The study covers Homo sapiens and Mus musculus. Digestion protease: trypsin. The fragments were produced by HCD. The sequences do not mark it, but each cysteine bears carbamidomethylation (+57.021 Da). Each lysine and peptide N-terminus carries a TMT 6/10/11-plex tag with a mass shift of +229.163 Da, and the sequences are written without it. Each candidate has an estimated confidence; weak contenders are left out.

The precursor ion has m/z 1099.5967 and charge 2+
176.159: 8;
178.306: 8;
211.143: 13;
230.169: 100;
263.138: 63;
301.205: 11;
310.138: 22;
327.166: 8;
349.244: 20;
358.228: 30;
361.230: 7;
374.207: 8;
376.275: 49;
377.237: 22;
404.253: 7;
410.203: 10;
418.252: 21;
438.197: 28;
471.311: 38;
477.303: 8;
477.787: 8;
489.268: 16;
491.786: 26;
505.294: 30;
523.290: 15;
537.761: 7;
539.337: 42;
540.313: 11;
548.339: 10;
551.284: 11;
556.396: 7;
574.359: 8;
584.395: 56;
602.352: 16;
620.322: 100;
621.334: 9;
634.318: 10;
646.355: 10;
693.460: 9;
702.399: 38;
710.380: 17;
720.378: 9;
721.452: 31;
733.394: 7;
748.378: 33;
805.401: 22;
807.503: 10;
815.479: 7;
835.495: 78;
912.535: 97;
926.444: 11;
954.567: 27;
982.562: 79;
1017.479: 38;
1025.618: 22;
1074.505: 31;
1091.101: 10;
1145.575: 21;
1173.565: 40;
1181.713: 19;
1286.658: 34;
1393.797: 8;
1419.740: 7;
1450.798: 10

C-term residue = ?
That is lysine (K).

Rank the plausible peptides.
FQDQGPDGVLPLYYK
ID confidence: secure

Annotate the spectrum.
* 211.14 = int LP
* 230.17 = whole tag
* 349.24 = a1
* 374.21 = int PLY
* 376.28 = y1
* 377.24 = b1
* 477.30 = a2
* 505.29 = b2
* 539.34 = y2
* 620.32 = b3
* 702.40 = y3
* 748.38 = b4
* 805.40 = b5
* 815.48 = y4
* 912.54 = y5
* 1017.48 = b7
* 1025.62 = y6
* 1074.51 = b8
* 1145.58 = a9
* 1173.57 = b9
* 1181.71 = y8
* 1286.66 = b10
* 1393.80 = y10
* 1450.80 = y11

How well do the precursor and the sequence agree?
The theoretical m/z is 1099.5985, which gives an error of -1.7 ppm.

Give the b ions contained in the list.
b1, b2, b3, b4, b5, b7, b8, b9 and b10.